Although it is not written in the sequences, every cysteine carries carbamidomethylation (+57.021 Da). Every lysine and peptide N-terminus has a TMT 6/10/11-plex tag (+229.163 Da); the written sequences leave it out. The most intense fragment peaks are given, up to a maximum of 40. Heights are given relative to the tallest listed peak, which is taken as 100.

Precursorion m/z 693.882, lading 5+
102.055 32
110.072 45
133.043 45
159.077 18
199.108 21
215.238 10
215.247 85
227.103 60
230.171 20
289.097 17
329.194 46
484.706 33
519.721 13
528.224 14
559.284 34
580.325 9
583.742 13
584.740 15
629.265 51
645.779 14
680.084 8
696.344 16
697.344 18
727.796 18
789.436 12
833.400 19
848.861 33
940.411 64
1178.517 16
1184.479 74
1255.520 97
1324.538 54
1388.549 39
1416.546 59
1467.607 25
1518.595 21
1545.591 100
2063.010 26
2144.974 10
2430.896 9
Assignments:
* 329.19 = y3
* 559.28 = y5
* 696.34 = y6
* 833.40 = y7
* 1178.52 = y10
* 484.71 = b6++
* 528.22 = b7++
* 1184.48 = b8
* 1255.52 = b9
* 583.74 = b8-H2O++
* 289.10 = int GAC
* 102.06 = Imm-E
* 110.07 = Imm-H
* 133.04 = Imm-C(cam)
* 230.17 = cleaved tag
Peptide candidates: {"CSCHGHSEACEPETGACQGCQHHTEGPR": "90%"}
Formula: C131[13C]4H206N47[15N]O50S5
Calculated mass: 3464.3761 Da
Cleavages seen: 9 of 27
Species: Homo sapiens
Residues whose order the peaks leave open: C1-H6, C10-Q18, G19-Q21, T24-E25, G26-R28

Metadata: Species of origin: Homo sapiens. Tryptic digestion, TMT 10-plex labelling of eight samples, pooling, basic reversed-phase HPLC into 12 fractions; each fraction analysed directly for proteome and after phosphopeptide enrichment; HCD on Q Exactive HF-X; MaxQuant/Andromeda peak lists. Sample conditions: strain: iPSC line with NKX2-1 GFP and SFTPC tdTomato reporters; material: iPSC-derived alveolar epithelial type 2 cells; genotype: doxycycline-inducible KRAS G12D in AAVS1; extract: whole proteome; tmt mix: doxycycline vs vehicle. Enzymatic digestion was performed using trypsin. Analysis was carried out on Q Exactive HF-X. Fragment m/z values are singly charged equivalents where a charge could be assigned, and as recorded otherwise.